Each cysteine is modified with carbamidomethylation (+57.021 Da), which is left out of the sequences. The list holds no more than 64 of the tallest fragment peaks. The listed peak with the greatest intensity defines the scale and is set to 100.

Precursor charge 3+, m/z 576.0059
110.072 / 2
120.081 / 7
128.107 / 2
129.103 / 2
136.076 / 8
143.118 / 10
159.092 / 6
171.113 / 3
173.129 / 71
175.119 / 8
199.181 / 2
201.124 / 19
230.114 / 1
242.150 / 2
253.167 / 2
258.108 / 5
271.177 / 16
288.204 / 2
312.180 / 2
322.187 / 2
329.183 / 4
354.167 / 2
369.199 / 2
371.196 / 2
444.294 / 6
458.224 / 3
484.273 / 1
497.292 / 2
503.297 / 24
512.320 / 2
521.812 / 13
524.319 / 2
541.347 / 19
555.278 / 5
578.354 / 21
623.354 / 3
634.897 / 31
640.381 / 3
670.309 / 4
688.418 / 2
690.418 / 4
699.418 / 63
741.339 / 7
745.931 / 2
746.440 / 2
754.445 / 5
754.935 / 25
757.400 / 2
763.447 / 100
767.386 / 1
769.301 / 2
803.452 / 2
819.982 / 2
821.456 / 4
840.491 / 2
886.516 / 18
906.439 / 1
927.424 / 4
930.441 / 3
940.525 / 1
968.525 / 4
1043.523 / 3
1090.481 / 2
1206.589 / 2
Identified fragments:
y1 +R: 175.119
y2 +I: 288.204
y4 +GV: 444.294
y5 +P: 541.347
y5++: 271.177
y6 +F: 688.418
y8 +PT: 886.516
y9++ +R: 521.812
y10++ +L: 578.354
y11++ +L: 634.897
y12++ +E: 699.418
y13++ +Q: 763.447
y14++ +L: 819.982
b2 +SL: 201.124
b3 +Q: 329.183
b4 +E: 458.224
b7 +LLR: 840.491
y5-NH3: 524.319
y12-H2O++: 690.418
y13-H2O++: 754.445
y13-NH3++: 754.935
a2: 173.129
QE-CO internal: 230.114
LQ internal: 242.150
QE internal: 258.108
LQE internal: 371.196
ELLR internal: 512.320
imm(F): 120.081
Sequences that fit: {"SLQELLRPTFPGVIR": "99%"}
Modifications: none
Formula: C79H132N22O21
Theoretical neutral mass: 1724.9937 Da
Precursor error: +1.2 ppm
Share of listed intensity explained: 78%
Protein: UDP-glucose:glycoprotein glucosyltransferase 1 (UGGT1, Q9NYU2)
Protein positions: 476-490
Protein's organism: Homo sapiens

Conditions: Sample source (organism): Homo sapiens. Tandem mass spectra were obtained by HCD.